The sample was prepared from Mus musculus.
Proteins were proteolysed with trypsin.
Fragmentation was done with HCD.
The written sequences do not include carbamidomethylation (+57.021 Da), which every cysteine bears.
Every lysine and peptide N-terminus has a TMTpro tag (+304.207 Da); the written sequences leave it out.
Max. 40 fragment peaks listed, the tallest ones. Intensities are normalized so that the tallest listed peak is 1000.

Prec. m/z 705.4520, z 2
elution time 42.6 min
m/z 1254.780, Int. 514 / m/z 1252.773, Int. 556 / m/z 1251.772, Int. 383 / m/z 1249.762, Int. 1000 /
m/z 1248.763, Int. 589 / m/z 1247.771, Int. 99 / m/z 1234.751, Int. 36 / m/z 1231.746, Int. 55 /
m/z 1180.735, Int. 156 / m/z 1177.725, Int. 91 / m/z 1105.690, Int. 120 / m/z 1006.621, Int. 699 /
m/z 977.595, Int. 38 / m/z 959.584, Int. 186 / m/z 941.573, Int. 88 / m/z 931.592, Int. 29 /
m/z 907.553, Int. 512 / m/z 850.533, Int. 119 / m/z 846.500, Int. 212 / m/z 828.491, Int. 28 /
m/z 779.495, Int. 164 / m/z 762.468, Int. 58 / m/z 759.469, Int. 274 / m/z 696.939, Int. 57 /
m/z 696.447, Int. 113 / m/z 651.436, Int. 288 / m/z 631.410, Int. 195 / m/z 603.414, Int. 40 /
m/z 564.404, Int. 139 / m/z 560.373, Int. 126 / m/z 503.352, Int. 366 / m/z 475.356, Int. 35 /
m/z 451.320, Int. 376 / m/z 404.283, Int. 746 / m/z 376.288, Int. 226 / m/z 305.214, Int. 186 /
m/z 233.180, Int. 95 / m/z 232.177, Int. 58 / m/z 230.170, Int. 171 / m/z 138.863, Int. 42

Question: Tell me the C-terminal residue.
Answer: K, that is, lysine.

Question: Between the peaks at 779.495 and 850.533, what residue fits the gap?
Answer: The spacing comes out at 71.038. That corresponds to alanine (A), residue mass 71.037.

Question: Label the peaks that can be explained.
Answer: 451.320 [y1 +K], 564.404 [y2 +L], 651.436 [y3 +S], 779.495 [y4 +Q], 850.533 [y5 +A], 907.553 [y6 +G], 1006.621 [y7 +V], 404.283 [b1 +V], 503.352 [b2 +V], 560.373 [b3 +G], 631.410 [b4 +A], 759.469 [b5 +Q], 846.500 [b6 +S], 959.584 [b7 +L], 762.468 [y4-NH3], 828.491 [b6-H2O], 941.573 [b7-H2O], 376.288 [a1], 475.356 [a2], 603.414 [a4], 931.592 [a7], 696.447 [precursor-H2O++], 696.939 [precursor-NH3++], 305.214 [tag ion]

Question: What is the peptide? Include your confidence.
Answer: {"VVGAQSLK": 0.99}